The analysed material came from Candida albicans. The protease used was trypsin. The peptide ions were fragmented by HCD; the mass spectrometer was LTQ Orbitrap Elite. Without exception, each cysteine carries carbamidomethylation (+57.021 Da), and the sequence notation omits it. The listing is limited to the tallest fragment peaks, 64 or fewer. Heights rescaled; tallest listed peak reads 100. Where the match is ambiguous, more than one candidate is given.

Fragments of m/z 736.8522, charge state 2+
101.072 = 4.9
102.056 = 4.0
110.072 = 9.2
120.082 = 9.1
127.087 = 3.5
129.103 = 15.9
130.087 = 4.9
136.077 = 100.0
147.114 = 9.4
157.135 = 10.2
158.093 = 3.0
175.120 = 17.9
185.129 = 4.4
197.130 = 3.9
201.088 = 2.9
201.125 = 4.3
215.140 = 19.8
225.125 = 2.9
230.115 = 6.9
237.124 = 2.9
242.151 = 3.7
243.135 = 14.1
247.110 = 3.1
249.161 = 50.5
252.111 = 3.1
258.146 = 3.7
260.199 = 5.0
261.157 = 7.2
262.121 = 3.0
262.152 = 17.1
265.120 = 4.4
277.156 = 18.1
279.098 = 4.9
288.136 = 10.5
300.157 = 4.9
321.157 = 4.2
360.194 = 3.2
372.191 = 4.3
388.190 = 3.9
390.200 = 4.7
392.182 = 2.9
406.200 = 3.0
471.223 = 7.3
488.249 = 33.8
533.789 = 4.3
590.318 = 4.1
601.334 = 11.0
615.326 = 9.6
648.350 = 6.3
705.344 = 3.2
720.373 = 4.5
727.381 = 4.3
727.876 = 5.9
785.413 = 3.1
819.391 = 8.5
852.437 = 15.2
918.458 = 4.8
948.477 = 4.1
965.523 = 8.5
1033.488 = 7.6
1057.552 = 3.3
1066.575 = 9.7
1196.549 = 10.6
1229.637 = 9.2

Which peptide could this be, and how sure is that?
YLYDVNDTVENK (99%)

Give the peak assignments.
mz,ion
102.06,Imm-E
129.10,y1-H2O
130.09,y1-NH3
136.08,Imm-Y
147.11,y1
249.16,a2
261.16,y2
277.16,b2
372.19,y3-H2O
390.20,y3
392.18,internal-LYD
590.32,y5
705.34,y6
819.39,y7
918.46,y8
1033.49,y9
1196.55,y10
Looks chimeric with: ELYTLNHLPESR, 2+, precursor 736.38. Ions: y1 175.12, b2 243.14, y2 262.15, b3 406.20, y4 488.25, y5 601.33, y7 852.44, y8 965.52, y9 1066.58, y10 1229.64